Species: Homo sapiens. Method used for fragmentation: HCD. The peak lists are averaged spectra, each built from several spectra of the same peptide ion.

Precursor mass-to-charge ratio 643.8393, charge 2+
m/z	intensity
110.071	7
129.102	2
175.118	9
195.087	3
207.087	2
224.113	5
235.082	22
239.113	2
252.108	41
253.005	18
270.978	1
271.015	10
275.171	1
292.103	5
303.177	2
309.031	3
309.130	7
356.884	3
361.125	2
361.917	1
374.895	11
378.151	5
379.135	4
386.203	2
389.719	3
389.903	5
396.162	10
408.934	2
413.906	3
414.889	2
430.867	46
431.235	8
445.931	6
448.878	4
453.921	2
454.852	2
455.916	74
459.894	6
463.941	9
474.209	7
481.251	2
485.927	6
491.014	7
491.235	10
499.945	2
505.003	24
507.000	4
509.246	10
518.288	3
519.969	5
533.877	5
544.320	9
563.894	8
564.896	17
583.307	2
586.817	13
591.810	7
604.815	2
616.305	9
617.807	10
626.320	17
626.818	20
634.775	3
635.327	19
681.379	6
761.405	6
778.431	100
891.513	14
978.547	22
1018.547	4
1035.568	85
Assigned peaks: imm(H) (110.071) | y1 (175.118) | int. HG (195.087) | a2 (224.113) | b2-NH3 (235.082) | b2 (252.108) | b3-NH3 (292.103) | y2 (303.177) | b3 (309.130) | b4-H2O (378.151) | b4-NH3 (379.135) | y6++ (389.719) | b4 (396.162) | y3 (431.235) | a5 (481.251) | b5-H2O (491.235) | b5 (509.246) | y9++ (518.288) | y4 (544.320) | y10++ (586.817) | parent-NH3++ (635.327) | y5 (681.379) | y6-NH3 (761.405) | y6 (778.431) | y7 (891.513) | y8 (978.547) | y9-NH3 (1018.547) | y9 (1035.568)
Putative IDs: {"NHGSLPHLQQR": 0.99}
Modifications: none
Formula: C54H87N21O16
Calculated mass: 1285.6640 Da
Explained intensity: 54%
Bonds covered: 10 of 10
Protein match: V-set and immunoglobulin domain-containing protein 8 (VSIG8, P0DPA2)
Residues: 86-96
Species: Homo sapiens
Residues whose order the peaks leave open: none